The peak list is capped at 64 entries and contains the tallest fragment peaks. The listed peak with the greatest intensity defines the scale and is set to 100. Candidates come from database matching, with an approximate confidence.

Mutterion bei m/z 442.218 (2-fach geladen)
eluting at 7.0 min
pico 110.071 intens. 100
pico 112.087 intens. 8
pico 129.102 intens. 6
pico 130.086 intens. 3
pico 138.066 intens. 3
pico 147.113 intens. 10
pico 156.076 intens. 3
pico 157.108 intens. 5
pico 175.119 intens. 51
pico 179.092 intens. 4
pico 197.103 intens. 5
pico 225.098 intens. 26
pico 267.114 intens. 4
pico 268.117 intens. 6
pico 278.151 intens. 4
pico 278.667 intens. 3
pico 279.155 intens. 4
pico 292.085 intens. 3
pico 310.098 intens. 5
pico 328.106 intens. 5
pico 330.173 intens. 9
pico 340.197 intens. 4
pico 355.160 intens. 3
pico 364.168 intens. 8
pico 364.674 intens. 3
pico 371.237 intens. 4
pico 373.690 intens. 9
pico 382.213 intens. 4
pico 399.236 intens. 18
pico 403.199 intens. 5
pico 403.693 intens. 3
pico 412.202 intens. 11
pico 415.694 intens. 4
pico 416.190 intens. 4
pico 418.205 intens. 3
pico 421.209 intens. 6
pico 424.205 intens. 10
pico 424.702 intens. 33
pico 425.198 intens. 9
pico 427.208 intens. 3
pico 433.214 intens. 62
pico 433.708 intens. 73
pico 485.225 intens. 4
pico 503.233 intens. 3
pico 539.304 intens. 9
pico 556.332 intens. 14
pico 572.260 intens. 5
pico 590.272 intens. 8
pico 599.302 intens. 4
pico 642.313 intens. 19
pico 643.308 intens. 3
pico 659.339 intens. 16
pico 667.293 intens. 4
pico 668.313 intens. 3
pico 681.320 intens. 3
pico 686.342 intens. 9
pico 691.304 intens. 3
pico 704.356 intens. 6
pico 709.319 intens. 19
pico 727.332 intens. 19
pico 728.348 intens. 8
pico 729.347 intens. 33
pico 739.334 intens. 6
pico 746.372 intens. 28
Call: HSCPQRR
Assignment confidence: very likely, 85%
Mods: none; Formula: C34H58N16O10S; Calculated monoisotopic mass: 882.4243 Da; Matched intensity: 66%; Bonds covered: 4 of 6; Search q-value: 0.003; Protein: Small ribosomal subunit protein uS12 (rpsL, B2UMU4); Organism: Akkermansia muciniphila; Observed mass: 882.421 Da; Peptide ends: one end was not made by the enzyme
Marked peaks: immonium H = 110.071; prec-NH3++ = 433.708; prec-H2O++ = 433.214; y1 = 175.119; y6-NH3 = 729.347; y6 = 746.372; b2 = 225.098; b6 = 709.319; y5-NH3 = 642.313; y5 = 659.339; y4 = 556.332; y5++ = 330.173; y6++ = 373.690; y4-NH3 = 539.304; immonium R-NH3 = 112.087; b3-H2O = 310.098; b3 = 328.106; a2 = 197.103; y1-H2O = 157.108; internal CPQR = 485.225; a6 = 681.320; b6++ = 355.160; y4++ = 278.667; b6-H2O = 691.304

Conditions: Biological source: Akkermansia muciniphila ATCC BAA-835. The protease used was trypsin. Instrument: Orbitrap Exploris 480 (fragmentation by HCD).